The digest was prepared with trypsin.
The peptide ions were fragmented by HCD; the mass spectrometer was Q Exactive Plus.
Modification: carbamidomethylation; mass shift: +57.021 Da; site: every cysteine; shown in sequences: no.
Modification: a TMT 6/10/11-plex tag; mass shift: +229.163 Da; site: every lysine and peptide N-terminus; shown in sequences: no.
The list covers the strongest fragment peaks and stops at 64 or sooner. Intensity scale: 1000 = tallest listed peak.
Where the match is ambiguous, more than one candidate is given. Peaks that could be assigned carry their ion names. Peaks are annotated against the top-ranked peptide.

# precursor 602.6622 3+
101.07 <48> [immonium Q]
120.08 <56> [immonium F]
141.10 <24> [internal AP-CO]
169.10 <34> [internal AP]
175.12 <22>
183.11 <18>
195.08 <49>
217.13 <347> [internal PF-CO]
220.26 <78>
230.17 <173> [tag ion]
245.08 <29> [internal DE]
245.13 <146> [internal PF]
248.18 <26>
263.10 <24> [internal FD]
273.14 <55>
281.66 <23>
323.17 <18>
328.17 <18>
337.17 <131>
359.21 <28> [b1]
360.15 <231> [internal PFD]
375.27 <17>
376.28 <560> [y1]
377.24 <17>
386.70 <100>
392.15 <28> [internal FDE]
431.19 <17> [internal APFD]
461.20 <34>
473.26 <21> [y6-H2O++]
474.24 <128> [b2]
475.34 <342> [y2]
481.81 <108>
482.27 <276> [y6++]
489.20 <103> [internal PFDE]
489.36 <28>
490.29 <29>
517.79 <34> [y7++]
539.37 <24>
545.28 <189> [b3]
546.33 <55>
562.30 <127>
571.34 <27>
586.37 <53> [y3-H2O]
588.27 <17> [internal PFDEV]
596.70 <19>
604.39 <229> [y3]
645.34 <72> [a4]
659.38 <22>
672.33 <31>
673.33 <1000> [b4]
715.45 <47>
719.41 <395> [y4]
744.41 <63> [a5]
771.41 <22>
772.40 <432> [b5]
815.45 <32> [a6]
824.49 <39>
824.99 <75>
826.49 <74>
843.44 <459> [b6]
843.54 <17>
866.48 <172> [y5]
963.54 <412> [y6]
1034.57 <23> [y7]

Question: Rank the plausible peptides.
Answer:
* EDAQVAPFDEVK, confident

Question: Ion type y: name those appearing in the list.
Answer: y1, y2, y3, y4, y5, y6 and y7.

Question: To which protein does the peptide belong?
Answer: Periplasmic chaperone PpiD (DQK91_00200, A0A6P1ZM27), residues 368 to 379.

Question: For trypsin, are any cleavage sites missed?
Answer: No missed sites.

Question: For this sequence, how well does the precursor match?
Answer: Theory gives m/z 602.6610; the error is then +1.9 ppm.